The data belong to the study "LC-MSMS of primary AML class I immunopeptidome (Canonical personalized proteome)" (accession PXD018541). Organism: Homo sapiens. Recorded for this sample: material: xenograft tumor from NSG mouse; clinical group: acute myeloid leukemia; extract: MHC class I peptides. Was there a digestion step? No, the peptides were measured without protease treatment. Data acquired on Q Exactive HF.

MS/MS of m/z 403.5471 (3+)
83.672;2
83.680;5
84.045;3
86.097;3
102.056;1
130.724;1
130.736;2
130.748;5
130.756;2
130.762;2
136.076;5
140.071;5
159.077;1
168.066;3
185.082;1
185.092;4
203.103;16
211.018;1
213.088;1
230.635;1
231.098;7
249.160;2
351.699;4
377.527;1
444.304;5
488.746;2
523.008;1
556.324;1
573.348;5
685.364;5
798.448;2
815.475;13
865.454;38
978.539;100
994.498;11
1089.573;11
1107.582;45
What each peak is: 444.304 is y3 | 573.348 is y4 | 351.699 is y5++ | 815.475 is y6 | 978.539 is y7 | 1107.582 is y8 | 231.098 is b2 | 556.324 is y4-NH3 | 685.364 is y5-NH3 | 798.448 is y6-NH3 | 1089.573 is y8-H2O | 213.088 is b2-H2O | 203.103 is a2 | 84.045 is imm E-H2O | 86.097 is imm L/I | 102.056 is imm E | 136.076 is imm Y
Match: TEYLEERRI, probability 0.99
Modified residues: none | Precursor mass error: -0.2 ppm | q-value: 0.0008 | Protein: Heat shock protein HSP 90-alpha (HSP90AA1, P07900) | Position in protein: 195-203 | Species: Homo sapiens | Observed mass: 1207.619 Da | Residues whose order the peaks leave open: R7-I9